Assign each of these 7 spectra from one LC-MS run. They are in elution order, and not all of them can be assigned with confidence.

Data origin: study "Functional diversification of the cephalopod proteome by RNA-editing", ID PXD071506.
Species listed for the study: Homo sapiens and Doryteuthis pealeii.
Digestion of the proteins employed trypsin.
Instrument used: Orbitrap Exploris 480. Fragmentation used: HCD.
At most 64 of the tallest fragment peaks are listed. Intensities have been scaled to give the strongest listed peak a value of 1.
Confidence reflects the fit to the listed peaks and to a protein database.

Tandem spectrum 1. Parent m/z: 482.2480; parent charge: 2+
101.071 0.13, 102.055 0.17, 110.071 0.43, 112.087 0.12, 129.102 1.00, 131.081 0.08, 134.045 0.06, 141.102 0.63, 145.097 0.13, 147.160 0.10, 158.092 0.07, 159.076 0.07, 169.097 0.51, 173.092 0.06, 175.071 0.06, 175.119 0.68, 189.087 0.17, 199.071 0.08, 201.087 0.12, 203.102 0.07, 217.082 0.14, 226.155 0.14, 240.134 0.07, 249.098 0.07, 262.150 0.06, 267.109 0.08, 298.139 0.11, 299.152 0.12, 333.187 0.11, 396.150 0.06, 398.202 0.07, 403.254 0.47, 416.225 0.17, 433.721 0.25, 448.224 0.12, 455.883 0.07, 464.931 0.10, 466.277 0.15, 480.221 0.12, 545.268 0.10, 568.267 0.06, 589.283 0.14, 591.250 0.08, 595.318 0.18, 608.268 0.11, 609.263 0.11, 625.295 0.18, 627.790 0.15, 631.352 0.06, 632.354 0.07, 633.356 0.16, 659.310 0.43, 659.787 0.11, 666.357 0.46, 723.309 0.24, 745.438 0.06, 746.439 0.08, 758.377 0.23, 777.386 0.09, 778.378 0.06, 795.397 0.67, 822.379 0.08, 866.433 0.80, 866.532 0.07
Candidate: PAEAERYK, probability 0.99
Annotation:
- 102.055: immonium E
- 112.087: immonium R-17
- 129.102: y_1-18
- 141.102: a_2
- 169.097: b_2
- 298.139: b_3
- 398.202: y_6(2+)
- 433.721: y_7(2+)
- 466.277: y_3
- 595.318: y_4
- 666.357: y_5
- 777.386: y_6-18
- 778.378: y_6-17
- 795.397: y_6
- 866.433: y_7

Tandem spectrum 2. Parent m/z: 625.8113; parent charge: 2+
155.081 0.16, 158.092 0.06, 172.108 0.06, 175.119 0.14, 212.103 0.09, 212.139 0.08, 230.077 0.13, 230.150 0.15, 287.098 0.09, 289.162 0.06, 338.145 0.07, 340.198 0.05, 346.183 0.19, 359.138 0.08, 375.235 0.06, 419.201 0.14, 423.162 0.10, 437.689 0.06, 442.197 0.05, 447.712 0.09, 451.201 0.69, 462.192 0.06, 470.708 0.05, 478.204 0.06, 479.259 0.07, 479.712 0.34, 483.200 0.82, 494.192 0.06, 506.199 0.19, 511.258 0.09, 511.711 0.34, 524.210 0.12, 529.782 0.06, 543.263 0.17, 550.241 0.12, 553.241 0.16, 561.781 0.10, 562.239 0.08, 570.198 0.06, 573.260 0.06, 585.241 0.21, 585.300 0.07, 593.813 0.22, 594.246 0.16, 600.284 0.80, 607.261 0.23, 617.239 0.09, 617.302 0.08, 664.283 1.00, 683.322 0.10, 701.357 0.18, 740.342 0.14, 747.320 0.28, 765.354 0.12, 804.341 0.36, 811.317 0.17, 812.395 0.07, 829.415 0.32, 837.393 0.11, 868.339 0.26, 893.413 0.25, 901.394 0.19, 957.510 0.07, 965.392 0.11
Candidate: GATKQNM[+15.9949]EVTR, probability 0.90
Annotation:
- 158.092: y_1-17
- 175.119: y_1
- 212.103: b_3-18
- 340.198: b_4-18
- 375.235: y_3
- 479.259: y_8-64(2+)
- 511.258: y_8(2+)
- 529.782: y_9-64(2+)
- 561.781: y_9(2+)
- 593.813: parent-64(2+)
- 617.302: parent-17(2+)
- 701.357: y_6-64
- 765.354: y_6
- 829.415: y_7-64
- 893.413: y_7
- 957.510: y_8-64

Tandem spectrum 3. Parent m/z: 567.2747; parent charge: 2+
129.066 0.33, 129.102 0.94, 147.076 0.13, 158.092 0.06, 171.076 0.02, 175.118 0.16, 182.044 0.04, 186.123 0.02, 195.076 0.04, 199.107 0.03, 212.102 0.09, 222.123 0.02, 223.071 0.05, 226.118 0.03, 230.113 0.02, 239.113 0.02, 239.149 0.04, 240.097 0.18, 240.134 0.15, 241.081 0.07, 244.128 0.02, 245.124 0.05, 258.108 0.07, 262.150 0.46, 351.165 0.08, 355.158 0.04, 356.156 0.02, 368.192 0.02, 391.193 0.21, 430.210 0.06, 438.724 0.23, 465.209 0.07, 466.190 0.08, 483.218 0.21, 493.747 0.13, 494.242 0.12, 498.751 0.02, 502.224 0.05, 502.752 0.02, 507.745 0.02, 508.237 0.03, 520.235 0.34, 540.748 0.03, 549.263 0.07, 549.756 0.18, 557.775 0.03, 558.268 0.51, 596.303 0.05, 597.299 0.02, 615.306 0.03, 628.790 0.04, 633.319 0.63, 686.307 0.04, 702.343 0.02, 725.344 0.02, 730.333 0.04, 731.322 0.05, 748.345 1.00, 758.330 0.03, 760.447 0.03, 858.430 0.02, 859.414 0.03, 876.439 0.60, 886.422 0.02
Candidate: Q[+0.9840]QKDLEESR, probability 0.98
Annotation:
- 158.092: y_1-17
- 175.118: y_1
- 230.113: a_2
- 240.097: b_2-18
- 241.081: b_2-17
- 244.128: internal KD
- 245.124: y_2-17
- 258.108: b_2
- 262.150: y_2
- 368.192: b_3-18
- 391.193: y_3
- 430.210: y_7-17(2+)
- 438.724: y_7(2+)
- 483.218: b_4-18
- 493.747: y_8-18(2+)
- 494.242: y_8-17(2+)
- 502.224: y_4-18
- 502.752: y_8(2+)
- 520.235: y_4
- 558.268: parent-18(2+)
- 596.303: b_5-18
- 615.306: y_5-18
- 633.319: y_5
- 725.344: b_6-18
- 730.333: y_6-18
- 731.322: y_6-17
- 748.345: y_6
- 858.430: y_7-18
- 859.414: y_7-17
- 876.439: y_7

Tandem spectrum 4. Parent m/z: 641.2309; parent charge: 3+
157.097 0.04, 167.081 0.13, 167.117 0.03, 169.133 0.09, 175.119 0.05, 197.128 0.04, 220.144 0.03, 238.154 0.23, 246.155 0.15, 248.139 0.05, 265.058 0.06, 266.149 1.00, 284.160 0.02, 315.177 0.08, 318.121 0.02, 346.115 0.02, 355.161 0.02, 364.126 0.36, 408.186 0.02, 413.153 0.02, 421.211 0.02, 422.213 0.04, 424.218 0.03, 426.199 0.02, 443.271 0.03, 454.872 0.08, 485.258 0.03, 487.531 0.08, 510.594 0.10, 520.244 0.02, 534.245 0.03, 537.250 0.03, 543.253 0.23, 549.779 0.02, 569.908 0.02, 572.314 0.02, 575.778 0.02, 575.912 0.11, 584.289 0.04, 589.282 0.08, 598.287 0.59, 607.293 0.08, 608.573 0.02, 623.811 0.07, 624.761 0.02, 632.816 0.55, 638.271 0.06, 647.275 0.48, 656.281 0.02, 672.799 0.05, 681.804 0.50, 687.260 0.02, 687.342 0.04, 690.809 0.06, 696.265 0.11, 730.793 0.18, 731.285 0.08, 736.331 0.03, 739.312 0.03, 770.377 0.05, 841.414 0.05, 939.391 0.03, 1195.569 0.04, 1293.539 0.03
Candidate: S[+79.9663]PVPS[+79.9663]EKAES[+79.9663]EKS[+79.9663]AR, probability 0.98
Annotation:
- 167.081: b_2-98
- 175.119: y_1
- 246.155: y_2
- 265.058: b_2
- 266.149: b_3-98
- 315.177: y_3-98
- 346.115: b_3-18
- 364.126: b_3
- 413.153: y_3
- 443.271: y_4-98
- 534.245: y_9-98(2+)
- 572.314: y_5-98
- 608.573: parent-98(3+)
- 730.793: y_12-98(2+)
- 739.312: y_6-98
- 939.391: y_8-98

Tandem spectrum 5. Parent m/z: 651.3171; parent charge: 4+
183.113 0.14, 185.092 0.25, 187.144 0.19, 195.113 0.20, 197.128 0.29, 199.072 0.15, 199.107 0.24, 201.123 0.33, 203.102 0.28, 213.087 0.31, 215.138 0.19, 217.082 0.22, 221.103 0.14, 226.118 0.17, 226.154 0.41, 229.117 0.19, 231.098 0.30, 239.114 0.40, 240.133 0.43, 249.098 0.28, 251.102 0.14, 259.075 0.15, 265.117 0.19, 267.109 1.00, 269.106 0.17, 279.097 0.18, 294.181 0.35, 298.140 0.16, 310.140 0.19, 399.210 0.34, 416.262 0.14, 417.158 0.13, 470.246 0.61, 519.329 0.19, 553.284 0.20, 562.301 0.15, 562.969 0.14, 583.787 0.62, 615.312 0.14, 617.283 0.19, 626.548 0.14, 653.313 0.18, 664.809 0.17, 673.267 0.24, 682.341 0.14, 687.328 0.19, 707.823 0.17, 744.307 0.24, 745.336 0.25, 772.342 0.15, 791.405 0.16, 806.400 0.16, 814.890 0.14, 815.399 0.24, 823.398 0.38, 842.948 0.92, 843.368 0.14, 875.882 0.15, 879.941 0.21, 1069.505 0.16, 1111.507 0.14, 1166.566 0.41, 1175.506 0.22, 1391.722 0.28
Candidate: VPTESEEALTLQKSDLDQM[+15.9949]ASHR picked at isotope +1, probability 0.90
Annotation:
- 197.128: b_2
- 399.210: y_3
- 417.158: internal SEEA
- 470.246: y_4
- 553.284: y_5-64
- 617.283: y_5
- 673.267: internal PTESEE
- 707.823: y_12-17(2+)
- 745.336: y_6
- 772.342: b_7
- 791.405: y_14-64(2+)
- 806.400: b_15-17(2+)
- 814.890: b_15(2+)
- 823.398: y_14(2+)
- 843.368: b_8
- 879.941: y_15(2+)
- 1111.507: y_10-64
- 1175.506: y_10

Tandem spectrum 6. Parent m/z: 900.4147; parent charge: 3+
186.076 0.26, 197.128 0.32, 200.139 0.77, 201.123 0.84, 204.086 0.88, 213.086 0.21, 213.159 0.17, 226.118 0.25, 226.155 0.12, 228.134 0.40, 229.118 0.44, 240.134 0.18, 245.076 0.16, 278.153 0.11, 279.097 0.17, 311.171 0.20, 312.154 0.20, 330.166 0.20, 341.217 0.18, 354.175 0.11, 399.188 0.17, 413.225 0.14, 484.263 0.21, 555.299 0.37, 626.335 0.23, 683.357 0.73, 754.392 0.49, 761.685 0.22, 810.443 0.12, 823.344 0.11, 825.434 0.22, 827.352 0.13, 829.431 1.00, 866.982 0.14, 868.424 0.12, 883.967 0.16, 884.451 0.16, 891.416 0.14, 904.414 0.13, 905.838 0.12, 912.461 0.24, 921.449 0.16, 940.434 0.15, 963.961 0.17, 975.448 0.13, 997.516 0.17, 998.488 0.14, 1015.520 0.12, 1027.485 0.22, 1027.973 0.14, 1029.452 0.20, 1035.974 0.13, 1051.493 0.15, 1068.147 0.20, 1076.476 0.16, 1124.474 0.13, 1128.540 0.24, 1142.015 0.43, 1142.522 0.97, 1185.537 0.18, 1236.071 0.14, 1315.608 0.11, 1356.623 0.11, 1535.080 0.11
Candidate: DLTSPDNDAEKENKLGDIC[+119.0041]FSLR, probability 0.35
Annotation:
- 201.123: a_2
- 229.118: b_2
- 312.154: b_3-18
- 330.166: b_3
- 399.188: b_4-18
- 921.449: y_15(2+)
- 1027.485: y_17-17(2+)
- 1029.452: y_8
- 1035.974: y_17(2+)
- 1142.015: y_19(2+)
- 1142.522: y_9
- 1185.537: y_20(2+)
- 1236.071: y_21(2+)

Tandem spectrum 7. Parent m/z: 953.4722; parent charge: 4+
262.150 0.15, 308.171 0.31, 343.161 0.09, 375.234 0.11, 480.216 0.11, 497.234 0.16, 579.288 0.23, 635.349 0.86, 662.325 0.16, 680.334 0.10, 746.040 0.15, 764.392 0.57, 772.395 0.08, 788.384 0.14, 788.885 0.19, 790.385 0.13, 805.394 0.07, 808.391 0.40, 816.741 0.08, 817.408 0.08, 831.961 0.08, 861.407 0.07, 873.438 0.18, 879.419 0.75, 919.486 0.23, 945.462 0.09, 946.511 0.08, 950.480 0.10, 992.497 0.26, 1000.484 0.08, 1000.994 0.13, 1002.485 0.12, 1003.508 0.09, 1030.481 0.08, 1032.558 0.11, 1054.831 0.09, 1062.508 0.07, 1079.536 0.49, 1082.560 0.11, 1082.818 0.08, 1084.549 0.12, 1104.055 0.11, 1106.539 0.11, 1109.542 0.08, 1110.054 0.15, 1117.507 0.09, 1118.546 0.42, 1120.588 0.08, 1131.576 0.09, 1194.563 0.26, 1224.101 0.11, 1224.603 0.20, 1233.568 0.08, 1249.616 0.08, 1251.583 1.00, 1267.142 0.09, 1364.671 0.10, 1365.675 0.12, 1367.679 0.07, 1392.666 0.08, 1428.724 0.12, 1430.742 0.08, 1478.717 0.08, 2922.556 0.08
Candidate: no reliable match